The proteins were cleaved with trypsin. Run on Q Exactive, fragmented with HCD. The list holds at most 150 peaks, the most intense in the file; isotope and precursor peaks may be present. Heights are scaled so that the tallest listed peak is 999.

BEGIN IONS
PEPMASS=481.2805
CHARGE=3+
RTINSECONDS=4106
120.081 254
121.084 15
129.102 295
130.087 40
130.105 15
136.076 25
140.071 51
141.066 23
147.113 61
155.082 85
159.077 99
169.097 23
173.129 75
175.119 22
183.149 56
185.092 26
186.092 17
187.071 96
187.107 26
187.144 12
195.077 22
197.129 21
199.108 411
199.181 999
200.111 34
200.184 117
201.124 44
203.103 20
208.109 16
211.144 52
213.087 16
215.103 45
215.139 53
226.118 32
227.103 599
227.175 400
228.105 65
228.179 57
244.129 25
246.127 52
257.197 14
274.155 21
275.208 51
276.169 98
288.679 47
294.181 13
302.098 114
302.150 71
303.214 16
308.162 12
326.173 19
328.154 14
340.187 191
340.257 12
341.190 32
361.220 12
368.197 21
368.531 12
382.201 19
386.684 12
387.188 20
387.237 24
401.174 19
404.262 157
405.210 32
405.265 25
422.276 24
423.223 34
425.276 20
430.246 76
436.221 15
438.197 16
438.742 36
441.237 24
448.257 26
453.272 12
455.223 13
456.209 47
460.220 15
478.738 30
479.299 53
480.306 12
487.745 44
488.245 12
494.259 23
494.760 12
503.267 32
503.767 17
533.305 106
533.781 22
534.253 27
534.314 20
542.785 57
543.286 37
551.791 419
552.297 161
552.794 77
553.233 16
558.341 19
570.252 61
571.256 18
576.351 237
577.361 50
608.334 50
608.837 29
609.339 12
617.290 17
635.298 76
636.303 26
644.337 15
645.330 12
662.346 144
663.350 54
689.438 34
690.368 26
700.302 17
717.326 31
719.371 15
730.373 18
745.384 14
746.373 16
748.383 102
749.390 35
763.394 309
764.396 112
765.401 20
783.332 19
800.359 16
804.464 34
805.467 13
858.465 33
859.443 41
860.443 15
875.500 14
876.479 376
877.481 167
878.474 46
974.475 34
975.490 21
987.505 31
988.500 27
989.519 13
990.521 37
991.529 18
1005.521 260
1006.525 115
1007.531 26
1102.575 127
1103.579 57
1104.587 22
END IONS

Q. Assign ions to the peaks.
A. {"199.18": "a2", "227.10": "internal-PE", "551.79": "y9 2+", "199.11": "internal-PE-CO", "227.18": "b2", "876.48": "y7", "763.39": "y6", "129.10": "y1-H2O", "1005.52": "y8", "340.19": "internal-IPE", "877.48": "y7 iso1", "552.30": "y9 2+ iso1", "404.26": "y3", "662.35": "y5", "1102.58": "y9", "200.18": "a2 iso1", "1006.53": "y8 iso1", "764.40": "y6 iso1", "533.31": "y4", "552.79": "y9 2+ iso2", "228.11": "internal-PE iso1", "147.11": "y1", "542.79": "y9-H2O 2+", "1103.58": "y9 iso1", "228.18": "b2 iso1", "183.15": "internal-IP-CO", "663.35": "y5 iso1", "215.14": "internal-LT", "211.14": "internal-IP", "608.33": "y10 2+", "130.09": "y1-NH3", "543.29": "y9-H2O 2+ iso1", "438.74": "y7 2+", "200.11": "internal-PE-CO iso1", "858.47": "y7-H2O", "341.19": "internal-IPE iso1", "503.27": "y8 2+", "987.51": "y8-H2O", "608.84": "y10 2+ iso1", "988.50": "y8-H2O iso1", "1007.53": "y8 iso2", "405.27": "y3 iso1", "387.24": "y3-NH3", "441.24": "internal-PELT", "494.26": "y8-H2O 2+", "1104.59": "y9 iso2", "368.20": "y9 3+", "197.13": "internal-LT-H2O", "765.40": "y6 iso2", "382.20": "y6 2+", "503.77": "y8 2+ iso1", "746.37": "y6-NH3", "303.21": "y2", "130.11": "y1-H2O iso1", "644.34": "y5-H2O", "745.38": "y6-H2O", "453.27": "internal-IIPE", "368.53": "y9 3+ iso1", "494.76": "y8-H2O 2+ iso1", "340.26": "b3", "609.34": "y10 2+ iso2", "187.14": "internal-LT-CO"}

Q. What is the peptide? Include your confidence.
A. LIIPELTEETRK
Confidence: 0.99
Other candidates: none